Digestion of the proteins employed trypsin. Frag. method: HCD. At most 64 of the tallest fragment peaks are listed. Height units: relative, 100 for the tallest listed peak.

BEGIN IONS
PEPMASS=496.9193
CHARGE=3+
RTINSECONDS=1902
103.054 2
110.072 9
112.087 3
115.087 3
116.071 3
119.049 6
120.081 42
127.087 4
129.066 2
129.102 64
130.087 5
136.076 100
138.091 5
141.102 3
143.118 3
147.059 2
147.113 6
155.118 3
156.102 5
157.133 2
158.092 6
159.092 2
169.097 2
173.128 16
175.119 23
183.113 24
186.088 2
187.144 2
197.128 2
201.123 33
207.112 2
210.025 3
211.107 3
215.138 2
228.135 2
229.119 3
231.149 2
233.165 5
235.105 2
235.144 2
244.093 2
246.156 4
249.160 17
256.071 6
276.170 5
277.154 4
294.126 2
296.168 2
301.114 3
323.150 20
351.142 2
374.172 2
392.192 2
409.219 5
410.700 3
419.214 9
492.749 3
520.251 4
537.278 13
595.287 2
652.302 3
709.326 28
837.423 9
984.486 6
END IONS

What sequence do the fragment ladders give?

The precursor ion (m/z 496.9193, charge 3+) has a neutral mass of 1487.736 Da.

Stepping through the y ions from the C-terminus, beginning from water plus a proton (19.018):
y1 175.119: +156.101 = R
y2 246.156: +71.037 = A
y3 409.219: +163.063 = Y
y4 537.278: +128.059 = Q
y5 652.302: +115.024 = D
y6 709.326: +57.024 = G
y7 837.423: +128.097 = K
y8 984.486: +147.063 = F
Remaining mass between the last y ion and MH+: 504.26 = an unassigned stretch

Together the steps give (504.26 Da)FKGDQYAR, with each open stretch written as its mass.

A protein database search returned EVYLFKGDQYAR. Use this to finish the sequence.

EVYL accounts for the 504.26 gap (calc. 504.258).
Peptide mass: 1487.741 Da (calculated).

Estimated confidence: 99%
Fragment ions:
| m/z | ion |
|---|---|
| 112.087 | Imm-R-17 |
| 120.081 | Imm-F |
| 136.076 | Imm-Y |
| 158.092 | y1-17 |
| 175.119 | y1 |
| 201.123 | a2 |
| 211.107 | b2-18 |
| 229.119 | b2 |
| 244.093 | internal-DQ |
| 246.156 | y2 |
| 249.160 | internal-YL-28 |
| 276.170 | internal-FK |
| 277.154 | internal-YL |
| 301.114 | internal-GDQ |
| 374.172 | b3-18 |
| 392.192 | y3-17 |
| 409.219 | y3 |
| 410.700 | y7-17(2+) |
| 419.214 | y7(2+) |
| 492.749 | y8(2+) |
| 520.251 | y4-17 |
| 537.278 | y4 |
| 652.302 | y5 |
| 709.326 | y6 |
| 837.423 | y7 |
| 984.486 | y8 |